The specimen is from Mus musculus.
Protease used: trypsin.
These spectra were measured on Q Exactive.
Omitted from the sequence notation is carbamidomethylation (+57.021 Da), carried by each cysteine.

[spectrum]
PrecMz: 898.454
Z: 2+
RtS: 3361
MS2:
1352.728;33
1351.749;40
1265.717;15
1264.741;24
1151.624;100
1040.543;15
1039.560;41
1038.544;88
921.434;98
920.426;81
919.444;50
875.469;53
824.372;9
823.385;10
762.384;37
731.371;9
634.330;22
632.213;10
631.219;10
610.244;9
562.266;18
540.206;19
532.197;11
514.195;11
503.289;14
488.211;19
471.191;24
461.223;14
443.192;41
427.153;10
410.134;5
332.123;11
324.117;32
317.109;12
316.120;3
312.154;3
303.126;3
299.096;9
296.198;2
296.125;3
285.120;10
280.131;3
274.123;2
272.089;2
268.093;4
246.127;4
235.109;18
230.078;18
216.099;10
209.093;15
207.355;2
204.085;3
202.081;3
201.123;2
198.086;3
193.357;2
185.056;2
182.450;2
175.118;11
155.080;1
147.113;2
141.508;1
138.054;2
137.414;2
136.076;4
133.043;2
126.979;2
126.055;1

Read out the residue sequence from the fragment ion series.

Precursor m/z = 898.454, charge = 2+, neutral mass = 1794.893 Da.

With water plus a proton (19.018) as the starting point, the y ladder from the C-terminus reads:
y1 175.118: +156.100 = R
y ion 503.289: +328.171 = a gap, left open
y ion 634.330: +131.041 = M
y ion 762.384: +128.054 = Q
y ion 875.469: +113.085 = L/I
y ion 1038.544: +163.075 = Y
y ion 1151.624: +113.080 = L/I
y ion 1351.749: +200.125 = perhaps L/I + S, or T + V (order unknown)
Taking the last y ion from MH+ leaves 444.15 = a gap, left open

Reading the b ions from the N-terminus, with a proton (1.007) as the start:
b2 230.078: +229.071 = perhaps D + N (order unknown)
b3 317.109: +87.031 = S
b5 532.197: +215.088 = perhaps N + T, or Q + S (order unknown)
b ion 921.434: +389.237 = a gap, left open

The complement of y 1351.749 lies 128.05 from b 317.109: Q
The complement of y 1351.749 lies 87.04 from b 532.197: S
The complement of y 1151.624 lies 113.09 from b 532.197: L/I

The steps fix <229.071>SQSLLYLQM<328.171>R, where a mass stands for residues that they leave open. Any L could be I.

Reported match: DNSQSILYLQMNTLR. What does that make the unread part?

Gap 229.071 -> DN (229.070)
Gap 328.171 -> NTL (328.175)
Whole peptide: calculated 1794.893 Da, measured 1794.893.

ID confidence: near certain, 99%
Identified fragments: 175.118 y1, 503.289 y4, 634.330 y5, 762.384 y6, 875.469 y7, 1038.544 y8, 1151.624 y9, 1351.749 y11, 230.078 b2, 317.109 b3, 532.197 b5, 921.434 b8, 299.096 b3-H2O, 427.153 b4-H2O, 514.195 b5-H2O, 202.081 a2, 198.086 int SQ-H2O, 201.123 int SI, 216.099 int SQ, 136.076 Y immonium